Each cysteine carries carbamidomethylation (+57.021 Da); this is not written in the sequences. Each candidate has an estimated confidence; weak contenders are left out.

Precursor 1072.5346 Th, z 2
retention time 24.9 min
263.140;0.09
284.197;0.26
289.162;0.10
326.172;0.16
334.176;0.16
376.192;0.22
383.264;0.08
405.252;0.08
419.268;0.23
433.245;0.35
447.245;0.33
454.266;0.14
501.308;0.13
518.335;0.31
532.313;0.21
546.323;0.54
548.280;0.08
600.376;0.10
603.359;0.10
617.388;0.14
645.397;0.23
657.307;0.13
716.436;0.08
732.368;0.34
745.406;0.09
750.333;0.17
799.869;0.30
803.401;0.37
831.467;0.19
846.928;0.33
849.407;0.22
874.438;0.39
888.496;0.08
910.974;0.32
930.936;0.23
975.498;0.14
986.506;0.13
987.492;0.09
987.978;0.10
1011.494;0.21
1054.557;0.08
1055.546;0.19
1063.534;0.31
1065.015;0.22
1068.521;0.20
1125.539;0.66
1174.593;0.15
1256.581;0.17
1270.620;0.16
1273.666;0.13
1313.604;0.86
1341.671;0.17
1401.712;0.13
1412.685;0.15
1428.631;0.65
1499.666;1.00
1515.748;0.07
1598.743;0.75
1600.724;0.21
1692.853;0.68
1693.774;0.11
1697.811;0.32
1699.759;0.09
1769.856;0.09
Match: LGLYVVADGMGGHAAGEVASNR, high, 99%
Formula: C91H146N28O30S
Backbone bonds with an ion: 17 of 21
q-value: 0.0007
Specificity: one end was not made by the enzyme
Residues whose order the peaks leave open: L1-G2, Y4-V5, G16-E17, N21-R22
Peak annotations:
ion	m/z
y16+	1499.67
y14+	1313.60
b17+	1598.74
y12+	1125.54
y15+	1428.63
b5+	546.32
y9+	874.44
y8+	803.40
int. GLYV	433.25
y7+	732.37
b18+	1697.81
a5+	518.34
precursor-H2O++	1063.53
b17++	799.87
b3+	284.20
y19++	930.94
b6+	645.40
y3+	376.19
b18++	849.41
y10+	1011.49
y11+	1068.52
b8+	831.47
b14+	1341.67
y13+	1256.58
y16++	750.33
int. GLY	334.18
b13+	1270.62
b15+	1412.69
y14++	657.31
y2+	289.16
y20++	987.49
int. YV	263.14
b7+	716.44
b9+	888.50

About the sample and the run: Species: Myxococcus xanthus. Conditions of this sample: material: cells; treatment: biotin 100 µM and cephalexin 35 µg/ml; time: 4 h; medium: 1% CTT liquid medium; extract: streptavidin enrichment of biotinylated proteins, on-bead tryptic digest. The proteins had been digested by trypsin. The fragmentation method was HCD, and the measurements were made on Orbitrap Exploris 480.